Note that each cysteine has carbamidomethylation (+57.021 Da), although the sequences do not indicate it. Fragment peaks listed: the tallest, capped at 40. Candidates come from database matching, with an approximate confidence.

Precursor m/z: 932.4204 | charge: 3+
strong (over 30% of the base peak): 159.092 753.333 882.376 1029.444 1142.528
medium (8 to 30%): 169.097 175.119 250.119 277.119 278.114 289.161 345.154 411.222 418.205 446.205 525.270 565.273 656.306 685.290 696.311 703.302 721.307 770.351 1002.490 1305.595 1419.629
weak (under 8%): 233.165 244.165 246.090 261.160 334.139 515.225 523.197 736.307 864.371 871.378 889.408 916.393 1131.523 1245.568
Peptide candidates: {"TGWTSSTPALENMNYLFEGMFENR": "secure, 99%"}
Chemical formula: C123H179N31O40S2 | Theoretical neutral mass: 2794.2367 Da | Mass error: +1.0 ppm | Bonds covered: 18 of 23 | Source protein: Hydrolase (B9G79_13710, A0A1Z3NAR1) | Protein's organism: Bdellovibrio bacteriovorus | Measured neutral mass: 2794.239 Da | Residues whose order the peaks leave open: T1-W3, S5-T7, P8-A9
Labelled peaks: y1 +R at 175.12, y2 +N at 289.16, y3 +E at 418.21, y4 +F at 565.27, y5 +M at 696.31, y6 +G at 753.33, y7 +E at 882.38, y8 +F at 1029.44, y8 2+ at 515.23, y9 +L at 1142.53, y10 +Y at 1305.60, y11 +N at 1419.63, b3 +TGW at 345.15, b4 +T at 446.21, b7 +SST at 721.31, b9 +PA at 889.41, b10 +L at 1002.49, b11 +E at 1131.52, b12 +N at 1245.57, y6-NH3 at 736.31, y7-H2O at 864.37, b7-H2O at 703.30, internal PA at 169.10, internal LF-CO at 233.17, internal NM at 246.09, internal NY-CO at 250.12, internal LF at 261.16, internal FE at 277.12, internal NY at 278.11, internal FEG at 334.14, internal PALE at 411.22, internal NMNY at 523.20, internal PALENM at 656.31, immonium W at 159.09

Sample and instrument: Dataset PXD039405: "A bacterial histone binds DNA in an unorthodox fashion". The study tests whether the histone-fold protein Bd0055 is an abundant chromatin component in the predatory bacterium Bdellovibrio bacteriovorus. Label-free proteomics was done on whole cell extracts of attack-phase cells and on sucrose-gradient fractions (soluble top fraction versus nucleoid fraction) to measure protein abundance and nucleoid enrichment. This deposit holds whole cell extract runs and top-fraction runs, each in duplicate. The sample: organism: Bdellovibrio bacteriovorus; material: cells; extract: whole cell extract; method: Q Exactive, HCD, 120 min gradient. Digest: trypsin. The experiment used HCD for fragmentation.